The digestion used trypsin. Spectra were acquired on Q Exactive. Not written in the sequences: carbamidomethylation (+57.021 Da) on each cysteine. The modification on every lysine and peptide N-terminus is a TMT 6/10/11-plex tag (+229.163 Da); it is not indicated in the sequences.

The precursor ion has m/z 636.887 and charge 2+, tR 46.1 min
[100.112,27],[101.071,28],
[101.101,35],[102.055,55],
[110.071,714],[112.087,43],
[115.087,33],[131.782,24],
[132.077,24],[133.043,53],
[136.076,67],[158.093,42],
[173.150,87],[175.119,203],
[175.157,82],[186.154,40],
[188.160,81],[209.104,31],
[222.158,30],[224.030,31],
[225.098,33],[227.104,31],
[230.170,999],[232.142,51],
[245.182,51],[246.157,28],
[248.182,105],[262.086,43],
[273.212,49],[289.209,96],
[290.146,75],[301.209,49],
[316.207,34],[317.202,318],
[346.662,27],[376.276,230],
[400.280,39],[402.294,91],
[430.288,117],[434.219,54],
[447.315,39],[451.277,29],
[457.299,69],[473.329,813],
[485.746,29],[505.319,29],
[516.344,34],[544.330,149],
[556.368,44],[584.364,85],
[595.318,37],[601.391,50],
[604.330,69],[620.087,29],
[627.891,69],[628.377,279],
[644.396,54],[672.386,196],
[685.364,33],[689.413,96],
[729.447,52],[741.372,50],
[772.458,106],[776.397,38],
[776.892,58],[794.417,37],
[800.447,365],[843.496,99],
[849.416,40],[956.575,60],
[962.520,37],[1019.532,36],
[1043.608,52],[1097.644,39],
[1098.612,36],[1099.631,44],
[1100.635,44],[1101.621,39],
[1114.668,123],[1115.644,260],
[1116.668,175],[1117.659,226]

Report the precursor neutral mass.
1271.759 Da, obtained as 2 × (m/z − 1.00728).

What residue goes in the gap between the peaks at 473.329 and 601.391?
For a gap of 128.062, the match is glutamine (Q), with residue mass 128.059.

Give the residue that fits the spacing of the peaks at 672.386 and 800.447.
The gap amounts to 128.061; the matching residue is glutamine (Q) at residue mass 128.059.

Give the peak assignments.
m/z 376.276: y1 +K
m/z 473.329: y2 +P
m/z 601.391: y3 +Q
m/z 729.447: y4 +Q
m/z 843.496: y5 +N
m/z 956.575: y6 +L
m/z 317.202: b1 +S
m/z 430.288: b2 +L
m/z 544.330: b3 +N
m/z 672.386: b4 +Q
m/z 800.447: b5 +Q
m/z 584.364: y3-NH3
m/z 289.209: a1
m/z 402.294: a2
m/z 644.396: a4
m/z 628.377: precursor-NH3²⁺
m/z 101.071: imm. Q
m/z 230.170: whole tag

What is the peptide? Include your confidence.
SLNQQPK (0.99)

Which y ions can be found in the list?
y1, y2, y3, y4, y5 and y6.

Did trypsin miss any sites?
Zero missed sites.